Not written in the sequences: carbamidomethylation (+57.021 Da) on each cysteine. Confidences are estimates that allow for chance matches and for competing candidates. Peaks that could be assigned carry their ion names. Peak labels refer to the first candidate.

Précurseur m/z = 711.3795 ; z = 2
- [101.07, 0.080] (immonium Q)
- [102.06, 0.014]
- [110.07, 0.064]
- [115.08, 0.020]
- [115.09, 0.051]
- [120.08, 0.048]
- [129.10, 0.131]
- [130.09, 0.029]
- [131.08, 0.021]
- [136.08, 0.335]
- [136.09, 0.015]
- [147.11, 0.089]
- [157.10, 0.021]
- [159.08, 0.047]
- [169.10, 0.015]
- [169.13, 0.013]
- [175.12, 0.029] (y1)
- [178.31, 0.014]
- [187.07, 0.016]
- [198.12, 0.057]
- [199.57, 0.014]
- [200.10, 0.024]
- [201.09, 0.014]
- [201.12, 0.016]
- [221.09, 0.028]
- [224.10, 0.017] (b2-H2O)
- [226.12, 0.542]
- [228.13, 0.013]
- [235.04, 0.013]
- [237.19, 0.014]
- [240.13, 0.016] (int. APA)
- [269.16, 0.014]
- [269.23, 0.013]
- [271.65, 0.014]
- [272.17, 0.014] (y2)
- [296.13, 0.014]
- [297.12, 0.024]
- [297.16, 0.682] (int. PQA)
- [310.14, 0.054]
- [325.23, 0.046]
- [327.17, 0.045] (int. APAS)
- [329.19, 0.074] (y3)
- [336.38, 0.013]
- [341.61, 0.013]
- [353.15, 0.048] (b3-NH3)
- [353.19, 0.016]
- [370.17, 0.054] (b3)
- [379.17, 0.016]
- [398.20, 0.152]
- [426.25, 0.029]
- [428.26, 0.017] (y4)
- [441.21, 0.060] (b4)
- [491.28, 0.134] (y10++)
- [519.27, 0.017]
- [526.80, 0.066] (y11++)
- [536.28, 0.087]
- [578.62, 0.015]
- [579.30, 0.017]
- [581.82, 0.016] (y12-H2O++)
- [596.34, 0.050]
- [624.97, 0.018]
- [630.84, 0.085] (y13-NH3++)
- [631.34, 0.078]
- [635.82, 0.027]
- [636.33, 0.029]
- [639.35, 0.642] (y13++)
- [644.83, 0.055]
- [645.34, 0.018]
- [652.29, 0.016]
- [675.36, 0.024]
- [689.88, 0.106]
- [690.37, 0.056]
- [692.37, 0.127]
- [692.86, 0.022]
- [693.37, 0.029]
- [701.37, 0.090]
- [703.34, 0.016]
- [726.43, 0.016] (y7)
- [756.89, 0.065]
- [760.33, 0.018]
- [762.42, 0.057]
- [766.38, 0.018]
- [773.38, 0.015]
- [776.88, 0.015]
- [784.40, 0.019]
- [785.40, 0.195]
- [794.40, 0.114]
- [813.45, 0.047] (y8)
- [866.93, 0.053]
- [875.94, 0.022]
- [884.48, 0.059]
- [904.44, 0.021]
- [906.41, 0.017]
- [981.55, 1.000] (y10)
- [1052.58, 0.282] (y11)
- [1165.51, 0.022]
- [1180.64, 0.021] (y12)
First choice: [Carbamyl]-TPQAPASANLVGPR
Match probability: 0.99
Modifications: carbamylation on the N-terminus
Molecular formula: C60H100N20O20
Calculated monoisotopic mass: 1420.7423 Da
Matched intensity: 48%
Bonds covered: 10 of 13
Protein: Serine/arginine repetitive matrix protein 2 (SRRM2, Q9UQ35)
Location: 2329-2342
Protein's organism: Homo sapiens
Residues the ladder does not order: P5-A6, A8-L10

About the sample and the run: Taxonomy: Homo sapiens. Recorded for this sample: strain: U2OS; treatment: hydroxyurea; time: 2 h; extract: His10-SUMO-2 conjugate purification (denaturing). Proteolytic enzyme: trypsin. The spectra were recorded with HCD fragmentation.